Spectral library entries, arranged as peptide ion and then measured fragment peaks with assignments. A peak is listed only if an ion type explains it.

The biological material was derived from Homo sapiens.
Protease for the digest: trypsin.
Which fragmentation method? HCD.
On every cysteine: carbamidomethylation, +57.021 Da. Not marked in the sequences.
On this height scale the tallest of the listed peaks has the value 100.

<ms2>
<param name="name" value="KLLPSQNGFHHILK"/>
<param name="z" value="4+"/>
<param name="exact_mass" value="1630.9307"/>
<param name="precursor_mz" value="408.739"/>
<mass>110.071 120.081 129.102 130.086 147.112 225.159 242.186 251.150 255.673 260.196 261.175 324.201 327.275 337.259 338.241 355.269 373.280 426.246 452.323 474.756 483.268 510.339 521.343 538.785 539.359 590.813 647.397</mass>
<RelativeIntensity>37 16 67 38 50 20 16 14 12 32 17 13 12 36 29 100 13 29 23 21 34 32 28 35 14 10 24</RelativeIntensity>
<label>"Imm-H" "Imm-F" "y1-H2O" "y1-NH3" "y1" "b2-NH3" "b2" "int HI" "y4^2" "y2" "b5-H2O^2" "y5^2" "a3" "b3-H2O" "b3-NH3" "b3" "y3" "y7^2" "b4" "y8-NH3^2" "y8^2" "y4" "b5-H2O" "y9-NH3^2" "b5" "y10^2" "y5"</label>
</ms2>
Probability correct: 0.99

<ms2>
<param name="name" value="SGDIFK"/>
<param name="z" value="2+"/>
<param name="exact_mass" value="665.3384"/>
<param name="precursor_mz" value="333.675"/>
<mass>117.066 120.081 129.102 130.086 145.061 147.112 201.123 229.117 242.075 260.087 276.169 286.138 294.180 407.264 522.291 579.312</mass>
<RelativeIntensity>34 27 70 32 35 54 15 9 4 34 10 20 81 33 58 100</RelativeIntensity>
<label>"a2" "Imm-F" "y1-H2O" "y1-NH3" "b2" "y1" "int DI-CO" "int DI" "b3-H2O" "b3" "y2-H2O" "int GDI" "y2" "y3" "y4" "y5"</label>
</ms2>
Probability correct: 0.99

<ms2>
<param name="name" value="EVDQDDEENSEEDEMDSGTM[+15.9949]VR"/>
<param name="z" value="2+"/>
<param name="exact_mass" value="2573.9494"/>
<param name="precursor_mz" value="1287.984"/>
<mass>175.119 201.123 211.108 244.093 245.077 274.187 326.135 343.163 359.120 421.222 454.193 474.148 522.273 569.223 579.293 602.326 666.324 684.249 717.354 781.351 813.289 848.394 912.391 1041.435 1092.458 1156.464 1221.508 1285.505 1414.549 1437.588 1501.578 1551.631 1615.621 1744.672</mass>
<RelativeIntensity>43 32 21 56 19 21 34 20 49 23 26 26 20 22 54 31 100 28 23 85 19 20 65 44 18 63 19 66 40 18 56 21 43 22</RelativeIntensity>
<label>"y1" "a2" "b2-H2O" "int DQ" "int DE" "y2" "b3-H2O" "int VDQ" "int DQD" "y3" "b4-H2O" "int DQDD" "y4" "b5-H2O" "y5" "y6-CH4SO" "y6" "b6-H2O" "y7-CH4SO" "y7" "b7-H2O" "y8-CH4SO" "y8" "y9" "y10-CH4SO" "y10" "y11-CH4SO" "y11" "y12" "y13-CH4SO" "y13" "y14-CH4SO" "y14" "y15"</label>
</ms2>
Probability correct: 0.99

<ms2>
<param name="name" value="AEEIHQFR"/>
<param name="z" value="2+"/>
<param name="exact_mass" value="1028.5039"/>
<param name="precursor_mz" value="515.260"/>
<mass>102.055 110.071 112.087 120.081 158.093 173.092 175.119 201.087 294.155 322.188 330.129 350.697 406.213 415.219 450.246 470.735 479.736 506.258 587.304 700.389 829.432</mass>
<RelativeIntensity>19 100 7 29 8 53 72 73 33 18 37 16 18 10 36 14 12 7 87 27 46</RelativeIntensity>
<label>"Imm-E" "Imm-H" "Imm-R-NH3" "Imm-F" "y1-NH3" "a2" "y1" "b2" "y4^2" "y2" "b3" "y5^2" "y6-H2O^2" "y6^2" "y3" "y7-H2O^2" "y7^2" "prec-H2O^2" "y4" "y5" "y6"</label>
</ms2>
Probability correct: 0.99

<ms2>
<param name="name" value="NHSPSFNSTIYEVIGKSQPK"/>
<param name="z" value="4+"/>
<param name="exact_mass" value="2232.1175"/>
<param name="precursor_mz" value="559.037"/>
<mass>120.081 129.102 136.075 235.082 244.165 249.159 252.108 262.118 265.118 277.154 293.112 321.129 322.114 339.140 392.180 406.196 427.183 428.765 459.255 493.286 505.209 523.225 574.817 587.345 631.360 644.371 652.283 670.294 681.884 725.399 725.901 757.455 773.909 782.417 784.334 856.521 985.564 1148.626</mass>
<RelativeIntensity>100 14 24 18 32 15 65 14 13 10 37 9 10 47 19 12 10 17 21 18 34 57 90 13 51 92 20 26 24 22 26 62 11 9 14 31 24 24</RelativeIntensity>
<label>"Imm-F" "y1-H2O" "Imm-Y" "b2-NH3" "y2" "int IY-CO" "b2" "b5^2" "int YE-CO" "int IY" "int YE" "b3-H2O" "b3-NH3" "b3" "int YEV" "int IYE" "b8-H2O^2" "y8^2" "y4" "y9^2" "b5-H2O" "b5" "y10^2" "y5" "y11^2" "y6" "b6-H2O" "b6" "y12^2" "y13^2" "y13^2 13C" "y7" "y14-NH3^2" "y14^2" "b7" "y8" "y9" "y10"</label>
</ms2>
Probability correct: 0.99